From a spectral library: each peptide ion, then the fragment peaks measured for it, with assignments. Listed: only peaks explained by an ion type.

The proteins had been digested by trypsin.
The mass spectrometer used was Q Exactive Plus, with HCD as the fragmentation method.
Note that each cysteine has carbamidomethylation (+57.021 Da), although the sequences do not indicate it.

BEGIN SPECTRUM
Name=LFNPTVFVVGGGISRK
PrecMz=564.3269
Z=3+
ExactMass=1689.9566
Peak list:
120.080/100 (imm(F))
129.102/18 (y1-18)
130.086/8 (y1-17)
143.117/8 (int GI-28)
147.112/11 (y1)
171.112/11 (int GI)
173.127/7 (int TV-28)
181.096/13 (int PT-18)
199.106/11 (int PT)
201.122/11 (int TV)
212.101/11 (int NP)
219.148/6 (int VF-28)
233.163/80 (a2)
247.143/9 (int VF)
261.158/27 (b2)
262.117/11 (int FN)
280.164/14 (int PTV-18)
295.138/15 (int NPT-18)
298.174/11 (int PTV)
309.190/5 (y6(2+))
313.148/6 (int NPT)
337.698/8 (y7(2+))
346.211/5 (int VFV)
375.199/5 (b3)
387.233/6 (y8(2+))
390.243/7 (y3)
445.242/13 (int PTVF)
510.300/8 (y10(2+))
544.311/8 (int PTVFV)
560.349/7 (y5)
610.351/7 (y12(2+))
617.370/17 (y6)
657.366/6 (y7-17)
658.883/20 (y13(2+))
672.367/5 (b6)
674.390/83 (y7)
715.904/8 (y14(2+))
773.458/60 (y8)
872.526/29 (y9)
1019.593/57 (y10)
1118.663/15 (y11)
1219.711/7 (y12)
END SPECTRUM
Probability: 99%